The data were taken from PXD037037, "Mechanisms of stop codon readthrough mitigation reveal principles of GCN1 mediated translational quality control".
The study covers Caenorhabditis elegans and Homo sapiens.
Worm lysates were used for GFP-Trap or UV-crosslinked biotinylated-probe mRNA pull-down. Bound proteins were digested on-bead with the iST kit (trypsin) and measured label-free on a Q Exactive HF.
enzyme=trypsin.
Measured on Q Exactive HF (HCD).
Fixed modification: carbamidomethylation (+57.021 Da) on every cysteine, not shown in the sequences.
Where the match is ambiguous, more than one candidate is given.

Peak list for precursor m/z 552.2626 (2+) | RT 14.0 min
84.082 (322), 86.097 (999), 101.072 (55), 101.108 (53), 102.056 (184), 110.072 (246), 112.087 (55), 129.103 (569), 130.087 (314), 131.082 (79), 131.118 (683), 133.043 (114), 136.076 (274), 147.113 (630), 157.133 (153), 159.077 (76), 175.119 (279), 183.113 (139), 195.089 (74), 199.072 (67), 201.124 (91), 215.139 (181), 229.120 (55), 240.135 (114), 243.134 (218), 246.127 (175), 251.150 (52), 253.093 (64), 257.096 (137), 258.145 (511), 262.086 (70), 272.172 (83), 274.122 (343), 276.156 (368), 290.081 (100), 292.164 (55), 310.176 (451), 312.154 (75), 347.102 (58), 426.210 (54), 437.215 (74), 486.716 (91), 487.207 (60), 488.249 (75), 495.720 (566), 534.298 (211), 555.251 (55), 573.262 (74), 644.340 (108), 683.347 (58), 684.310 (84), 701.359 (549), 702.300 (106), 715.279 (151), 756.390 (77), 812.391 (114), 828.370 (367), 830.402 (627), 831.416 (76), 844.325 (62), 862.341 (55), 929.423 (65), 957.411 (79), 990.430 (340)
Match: LCEGPRDEK (prob. 99%)
Modifications: only the fixed ones
Precursor mass error: +2.7 ppm
Matched intensity: 62%
Protein match: RRM domain-containing protein (hrpu-2, G4SPY0)
Location: 256-264
Species: Caenorhabditis elegans
Observed mass: 1102.511 Da
Identified fragments: 86.097 L/I immonium, 147.113 y1, 830.402 y7, 129.103 y1-H2O, 495.720 y8^2, 701.359 y6, 258.145 y2-H2O, 276.156 y2, 828.370 b7, 274.122 b2, 990.430 y8, 84.082 K-NH3 immonium, 130.087 y1-NH3, 102.056 E immonium, 246.127 a2, 133.043 C(cam) immonium, 812.391 y7-H2O, 644.340 y5, 290.081 internal CE, 486.716 y8-H2O^2, 957.411 b8, 262.086 internal CE-CO, 487.207 y8-NH3^2, 683.347 y6-H2O, 347.102 internal CEG, 112.087 R-NH3 immonium, 426.210 internal GPRD, 101.108 K immonium